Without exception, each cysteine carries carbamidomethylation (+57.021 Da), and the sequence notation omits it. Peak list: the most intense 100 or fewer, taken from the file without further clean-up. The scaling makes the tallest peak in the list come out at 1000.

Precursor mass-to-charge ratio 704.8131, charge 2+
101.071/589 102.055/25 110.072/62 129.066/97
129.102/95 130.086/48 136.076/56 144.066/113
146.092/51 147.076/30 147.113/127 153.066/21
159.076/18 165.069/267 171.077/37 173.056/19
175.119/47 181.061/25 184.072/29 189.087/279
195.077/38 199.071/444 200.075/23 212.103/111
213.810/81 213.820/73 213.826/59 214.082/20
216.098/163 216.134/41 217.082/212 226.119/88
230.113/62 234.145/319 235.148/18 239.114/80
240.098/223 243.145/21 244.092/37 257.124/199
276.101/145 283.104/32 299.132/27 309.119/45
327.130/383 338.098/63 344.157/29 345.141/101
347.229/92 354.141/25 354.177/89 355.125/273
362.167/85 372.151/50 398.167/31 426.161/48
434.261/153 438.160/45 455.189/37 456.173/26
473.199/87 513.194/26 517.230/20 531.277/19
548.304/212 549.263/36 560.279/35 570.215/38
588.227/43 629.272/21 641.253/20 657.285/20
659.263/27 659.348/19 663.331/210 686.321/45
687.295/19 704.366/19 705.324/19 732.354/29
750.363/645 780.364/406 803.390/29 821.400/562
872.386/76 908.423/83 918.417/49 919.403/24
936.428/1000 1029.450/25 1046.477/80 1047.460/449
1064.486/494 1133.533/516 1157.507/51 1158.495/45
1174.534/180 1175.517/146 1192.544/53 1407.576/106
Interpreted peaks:
y1 +K: 147.113
y2 +S: 234.145
y3 +L: 347.229
y4 +S: 434.261
y5 +N: 548.304
y6 +D: 663.331
y7 +S: 750.363
y8 +A: 821.400
y9 +D: 936.428
y10 +Q: 1064.486
y11 +Q: 1192.544
b2 +DT: 217.082
b3 +Q: 345.141
b4 +Q: 473.199
b5 +D: 588.227
b6 +A: 659.263
y1-H2O: 129.102
y1-NH3: 130.086
y2-H2O: 216.134
y5-NH3: 531.277
y7-H2O: 732.354
y8-H2O: 803.390
y9-H2O: 918.417
y9-NH3: 919.403
y10-H2O: 1046.477
y10-NH3: 1047.460
y11-H2O: 1174.534
y11-NH3: 1175.517
b2-H2O: 199.071
b3-H2O: 327.130
b4-H2O: 455.189
b4-NH3: 456.173
b5-H2O: 570.215
b6-H2O: 641.253
a2: 189.087
AS internal: 159.076
TQ-H2O internal: 212.103
QD-CO internal: 216.098
TQ internal: 230.113
QD internal: 244.092
QQ internal: 257.124
QQD internal: 372.151
immonium Q: 101.071
b2-H2O+i: 200.075
y2+i: 235.148
Ranked matches:
  DTQQDASDNSLSK - 0.99
Theoretical neutral mass: 1407.6114 Da; Error: +0.2 ppm; Intensity explained: 66%; Cleavages seen: 11 of 12; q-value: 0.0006; Neutral mass: 1407.612 Da

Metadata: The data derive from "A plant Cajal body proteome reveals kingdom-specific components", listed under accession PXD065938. The sample was sourced from Nicotiana benthamiana. Proteins were cut into peptides with trypsin. These are deconvoluted peaks, so an ion of higher charge, the precursor included, can appear at its 1+ m/z.